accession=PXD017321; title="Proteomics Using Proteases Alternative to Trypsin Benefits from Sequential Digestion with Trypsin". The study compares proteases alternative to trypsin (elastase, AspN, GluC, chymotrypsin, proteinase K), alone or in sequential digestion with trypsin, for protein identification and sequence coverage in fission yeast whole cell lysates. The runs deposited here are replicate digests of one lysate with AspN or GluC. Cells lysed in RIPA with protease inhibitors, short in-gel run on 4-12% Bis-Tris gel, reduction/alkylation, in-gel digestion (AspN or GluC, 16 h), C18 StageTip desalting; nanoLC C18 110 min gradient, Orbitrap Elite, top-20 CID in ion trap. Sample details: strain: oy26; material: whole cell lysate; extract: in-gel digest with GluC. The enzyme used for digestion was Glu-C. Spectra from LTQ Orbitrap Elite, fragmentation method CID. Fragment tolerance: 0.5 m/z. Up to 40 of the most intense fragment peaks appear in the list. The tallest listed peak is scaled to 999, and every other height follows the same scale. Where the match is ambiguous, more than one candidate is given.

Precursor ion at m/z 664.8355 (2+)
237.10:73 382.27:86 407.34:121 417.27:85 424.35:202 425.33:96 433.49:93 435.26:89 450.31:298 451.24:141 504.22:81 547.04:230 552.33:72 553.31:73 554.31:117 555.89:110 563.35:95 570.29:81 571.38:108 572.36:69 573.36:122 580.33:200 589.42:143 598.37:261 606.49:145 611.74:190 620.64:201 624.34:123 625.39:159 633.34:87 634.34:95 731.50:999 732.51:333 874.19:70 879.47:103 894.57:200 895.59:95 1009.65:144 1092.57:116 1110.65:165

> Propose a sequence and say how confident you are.
AFTDYAPLGRFA (0.90) / AFTDYPALGRFA (0.10)
The order of two neighbouring residues is in doubt.

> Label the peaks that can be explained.
- 237.10: y2
- 407.34: a4
- 417.27: b4-H2O
- 435.26: b4
- 450.31: y4
- 547.04: b10++ or y10-H2O++
- 555.89: y10++
- 563.35: y5
- 570.29: a5
- 580.33: b5-H2O
- 598.37: b5
- 731.50: y7
- 732.51: y7 13C
- 879.47: b8
- 894.57: y8
- 895.59: y8 13C
- 1009.65: y9
- 1092.57: b10
- 1110.65: y10

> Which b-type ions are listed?
b4, b5, b8 and b10.

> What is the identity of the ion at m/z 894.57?
At m/z 894.57 the ion is y8, which denotes the last 8 residues (YAPLGRFA), charge 1+.

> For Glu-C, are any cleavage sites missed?
Count: 0.

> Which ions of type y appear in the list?
y2, y4, y5, y7, y8, y9 and y10.